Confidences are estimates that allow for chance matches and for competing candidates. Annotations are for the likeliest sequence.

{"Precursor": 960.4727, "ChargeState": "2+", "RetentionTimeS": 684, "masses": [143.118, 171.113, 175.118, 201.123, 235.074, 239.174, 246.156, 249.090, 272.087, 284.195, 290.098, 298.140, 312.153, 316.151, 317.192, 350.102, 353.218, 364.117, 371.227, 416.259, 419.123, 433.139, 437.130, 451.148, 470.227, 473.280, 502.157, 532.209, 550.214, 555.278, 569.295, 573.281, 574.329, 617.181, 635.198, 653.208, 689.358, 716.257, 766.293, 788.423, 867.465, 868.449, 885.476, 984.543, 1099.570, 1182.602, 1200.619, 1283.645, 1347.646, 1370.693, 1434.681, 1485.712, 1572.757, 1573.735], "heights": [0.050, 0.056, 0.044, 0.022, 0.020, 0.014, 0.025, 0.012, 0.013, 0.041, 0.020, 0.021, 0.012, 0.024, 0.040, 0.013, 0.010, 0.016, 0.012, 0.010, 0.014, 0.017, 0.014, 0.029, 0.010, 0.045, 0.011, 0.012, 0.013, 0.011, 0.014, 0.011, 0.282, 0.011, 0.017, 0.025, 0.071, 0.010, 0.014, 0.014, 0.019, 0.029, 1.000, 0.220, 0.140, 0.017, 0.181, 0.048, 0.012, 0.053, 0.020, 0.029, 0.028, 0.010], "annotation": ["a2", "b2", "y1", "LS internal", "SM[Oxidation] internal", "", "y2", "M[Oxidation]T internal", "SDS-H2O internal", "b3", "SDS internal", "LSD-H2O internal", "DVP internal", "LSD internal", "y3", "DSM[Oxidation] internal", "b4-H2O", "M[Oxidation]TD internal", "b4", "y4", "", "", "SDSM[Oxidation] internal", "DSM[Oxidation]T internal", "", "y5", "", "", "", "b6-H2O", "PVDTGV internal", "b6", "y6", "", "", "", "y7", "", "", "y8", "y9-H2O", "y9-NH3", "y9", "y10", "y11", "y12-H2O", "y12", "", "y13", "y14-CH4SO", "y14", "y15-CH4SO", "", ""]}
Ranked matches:
#1 GLLSDSM[Oxidation]TDVPVDTGVAAR | confident
Calculated monoisotopic mass: 1918.9306 Da | Explained intensity: 91% | Backbone bonds with an ion: 17 of 18 | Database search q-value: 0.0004 | Measured neutral mass: 1918.931 Da | Order not fixed by the main ion series: G1-L2

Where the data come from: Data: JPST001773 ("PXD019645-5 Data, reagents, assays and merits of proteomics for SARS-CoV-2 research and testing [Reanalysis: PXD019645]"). The digest was prepared with trypsin. The peptides were measured on Orbitrap Fusion Lumos.